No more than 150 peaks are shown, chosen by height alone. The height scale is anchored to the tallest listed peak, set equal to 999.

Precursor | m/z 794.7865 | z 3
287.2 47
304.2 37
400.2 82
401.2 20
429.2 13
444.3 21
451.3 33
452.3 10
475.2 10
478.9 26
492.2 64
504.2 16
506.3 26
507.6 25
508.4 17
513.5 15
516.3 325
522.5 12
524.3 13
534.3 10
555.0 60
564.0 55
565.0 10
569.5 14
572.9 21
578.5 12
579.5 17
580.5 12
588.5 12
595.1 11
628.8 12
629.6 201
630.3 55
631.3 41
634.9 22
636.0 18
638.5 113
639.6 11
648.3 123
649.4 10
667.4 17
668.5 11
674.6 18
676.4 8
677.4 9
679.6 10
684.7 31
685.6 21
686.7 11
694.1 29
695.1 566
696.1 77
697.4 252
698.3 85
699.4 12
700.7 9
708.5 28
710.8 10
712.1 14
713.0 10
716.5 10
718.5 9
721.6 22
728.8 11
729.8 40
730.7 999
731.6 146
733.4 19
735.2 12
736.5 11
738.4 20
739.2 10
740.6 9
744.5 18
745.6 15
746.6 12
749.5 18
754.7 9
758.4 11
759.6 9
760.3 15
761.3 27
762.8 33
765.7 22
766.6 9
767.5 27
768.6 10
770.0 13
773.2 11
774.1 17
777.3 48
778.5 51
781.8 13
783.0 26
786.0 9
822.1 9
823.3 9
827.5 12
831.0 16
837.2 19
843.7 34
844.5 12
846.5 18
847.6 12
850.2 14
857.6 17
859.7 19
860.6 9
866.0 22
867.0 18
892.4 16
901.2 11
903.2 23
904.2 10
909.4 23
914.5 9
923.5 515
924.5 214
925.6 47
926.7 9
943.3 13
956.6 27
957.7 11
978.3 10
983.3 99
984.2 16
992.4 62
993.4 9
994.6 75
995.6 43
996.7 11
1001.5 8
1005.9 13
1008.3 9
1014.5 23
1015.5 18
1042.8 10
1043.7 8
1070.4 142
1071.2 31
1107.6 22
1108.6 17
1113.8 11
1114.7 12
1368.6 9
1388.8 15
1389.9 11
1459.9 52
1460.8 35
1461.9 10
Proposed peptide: (tmtpro)-TGAPIIVSTMLAPEPSIRPQ
ID confidence: high, 99%
Elemental formula: C100[13C]7H181N25[15N]2O31S | Calculated mass: 2381.3313 Da | Backbone bonds with an ion: 7 of 19 | Species: Homo sapiens | Neutral mass: 2381.338 Da | Peptide ends: one end was not made by the enzyme | Order not fixed by the main ion series: T1-V7, S8-M10, P13-E14, P15-I17, P19-Q20
Identified fragments:
- 400.2: y3
- 401.2: y3 isotope
- 506.3: a3
- 516.3: b3-H2O
- 629.6: b10-H2O++
- 638.5: b10++
- 695.1: b11++
- 697.4: y6
- 698.3: y6 isotope
- 721.6: b12-H2O++
- 730.7: b12++
- 843.7: b14++
- 923.5: y8
- 924.5: y8 isotope
- 956.6: b7
- 957.7: b7 isotope
- 983.3: b17-H2O++
- 994.6: y9
- 995.6: y9 isotope
- 1070.4: b18++
- 1107.6: y10
- 1108.6: y10 isotope
- 1459.9: b12
- 1460.8: b12 isotope

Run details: Source species: Homo sapiens. Proteolysis was carried out with trypsin. Peptides were fragmented with CID and the spectra were recorded on Orbitrap Eclipse. The fragment scans are low resolution (about ±0.5 m/z).